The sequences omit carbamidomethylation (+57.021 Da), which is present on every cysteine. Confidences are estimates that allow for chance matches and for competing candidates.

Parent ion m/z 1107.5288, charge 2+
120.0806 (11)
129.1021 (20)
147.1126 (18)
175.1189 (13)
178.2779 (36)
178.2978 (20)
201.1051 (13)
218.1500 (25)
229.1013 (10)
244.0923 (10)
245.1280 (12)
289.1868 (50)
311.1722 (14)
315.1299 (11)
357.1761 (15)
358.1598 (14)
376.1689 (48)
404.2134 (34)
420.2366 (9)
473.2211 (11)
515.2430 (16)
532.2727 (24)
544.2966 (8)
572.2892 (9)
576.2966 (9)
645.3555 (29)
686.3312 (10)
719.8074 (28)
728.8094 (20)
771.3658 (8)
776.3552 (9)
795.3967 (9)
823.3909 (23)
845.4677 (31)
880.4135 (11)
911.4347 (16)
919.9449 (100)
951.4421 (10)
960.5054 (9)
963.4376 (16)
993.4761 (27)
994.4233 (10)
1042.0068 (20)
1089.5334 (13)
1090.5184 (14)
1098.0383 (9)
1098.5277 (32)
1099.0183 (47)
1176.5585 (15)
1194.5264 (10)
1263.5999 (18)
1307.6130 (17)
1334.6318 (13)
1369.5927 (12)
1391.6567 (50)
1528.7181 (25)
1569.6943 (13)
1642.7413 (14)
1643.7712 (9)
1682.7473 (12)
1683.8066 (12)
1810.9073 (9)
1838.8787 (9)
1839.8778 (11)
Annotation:
y1+ +K: 147.11
y2+ +A: 218.15
y3+ +A: 289.19
y4+ +D: 404.21
y5+ +Q: 532.27
y6+ +L: 645.36
y8+ +SL: 845.47
y9+ +D: 960.51
y10+ +E: 1089.53
y11+ +S: 1176.56
y12+ +S: 1263.60
y13+ +A: 1334.63
y14+ +G: 1391.66
y15+ +H: 1528.72
y18+ +PVN: 1838.88
y18++: 919.94
y19++ +F: 993.48
y20++ +P: 1042.01
b2+ +MP: 229.10
b3+ +F: 376.17
b4+ +P: 473.22
b5+ +V: 572.29
b6+ +N: 686.33
b7+ +H: 823.39
b8+ +G: 880.41
b9+ +A: 951.44
b13+: 1369.59
b14++ +S: 728.81
b15+ +L: 1569.69
b18++ +LQD: 963.44
y1-H2O+: 129.10
y5-NH3+: 515.24
y18-NH3++: 911.43
b3-H2O+: 358.16
b14-H2O++: 719.81
b15-H2O++: 776.36
a2+: 201.11
a5+: 544.30
a7+: 795.40
precursor-H2O++: 1098.53
precursor-NH3++: 1099.02
int. QD: 244.09
int. PF: 245.13
int. PVN: 311.17
int. QDA: 315.13
int. LQD: 357.18
F immonium: 120.08
y18+ M+1: 1839.88
Best candidate: MPFPVNHGASSEDSLLQDAAK
Confidence: 0.99
Modifications: none
Theoretical neutral mass: 2213.0423 Da
Precursor error: +0.3 ppm
Source protein: Ubiquitin carboxyl-terminal hydrolase isozyme L1 (Uchl1, Q9R0P9)
Residues: 179-199
Taxon: Mus musculus

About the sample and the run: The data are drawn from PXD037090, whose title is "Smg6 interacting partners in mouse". The sample analysed here came from Mus musculus. The sample: material: chromatoid body from testis; genotype: Smg6 germ-cell conditional knockout (Ngn3-Cre); extract: DDX4 immunoprecipitation (chromatoid body isolation). Protease used: trypsin. Acquisition details: instrument LTQ Orbitrap Elite, fragmentation HCD.